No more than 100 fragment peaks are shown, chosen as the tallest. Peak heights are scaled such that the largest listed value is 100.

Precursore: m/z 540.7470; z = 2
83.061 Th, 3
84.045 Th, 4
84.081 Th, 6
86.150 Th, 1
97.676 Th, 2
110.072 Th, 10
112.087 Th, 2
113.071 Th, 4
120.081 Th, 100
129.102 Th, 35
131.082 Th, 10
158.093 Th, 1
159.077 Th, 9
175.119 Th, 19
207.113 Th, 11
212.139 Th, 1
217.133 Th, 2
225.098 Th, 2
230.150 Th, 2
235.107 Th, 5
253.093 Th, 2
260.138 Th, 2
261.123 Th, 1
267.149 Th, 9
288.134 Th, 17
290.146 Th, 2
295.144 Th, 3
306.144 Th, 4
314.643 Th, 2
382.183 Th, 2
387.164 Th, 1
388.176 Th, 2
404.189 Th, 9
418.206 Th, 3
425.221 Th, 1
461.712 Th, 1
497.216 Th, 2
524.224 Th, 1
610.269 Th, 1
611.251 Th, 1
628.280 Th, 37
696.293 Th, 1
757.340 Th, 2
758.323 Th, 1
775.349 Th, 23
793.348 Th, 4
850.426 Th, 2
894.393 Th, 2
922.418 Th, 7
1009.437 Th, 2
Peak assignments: 175.119 -> y1, 290.146 -> y2, 404.189 -> y3, 628.280 -> y5, 314.643 -> y5^2, 775.349 -> y6, 388.176 -> y6^2, 922.418 -> y7, 461.712 -> y7^2, 159.077 -> b2, 306.144 -> b3, 158.093 -> y1-NH3, 387.164 -> y3-NH3, 524.224 -> y4-NH3, 610.269 -> y5-H2O, 611.251 -> y5-NH3, 757.340 -> y6-H2O, 758.323 -> y6-NH3, 288.134 -> b3-H2O, 131.082 -> a2, 207.113 -> SF-CO internal, 225.098 -> SH internal, 235.107 -> SF internal, 267.149 -> FF-CO internal, 295.144 -> FF internal, 110.072 -> imm H, 112.087 -> imm R-NH3, 120.081 -> imm F
Assignment: ASFFSHNDR (prob. 0.99)
Modified residues: none | Chemical formula: C47H65N15O15 | Matched intensity: 78% | Cleavages seen: 6 of 8 | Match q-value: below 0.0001 | From protein: [acyl-carrier-protein] S-malonyltransferase (LtaPh_3535100, A0A640KTC9) | Protein positions: 506-514 | Stretches of unproven order: A1-S2, S5-H6

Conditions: Species listed for the study: Leishmania tarentolae and Trypanosoma cruzi cruzi. Proteolysis was carried out with trypsin. The instrument in this experiment was Q Exactive; ions were fragmented by HCD.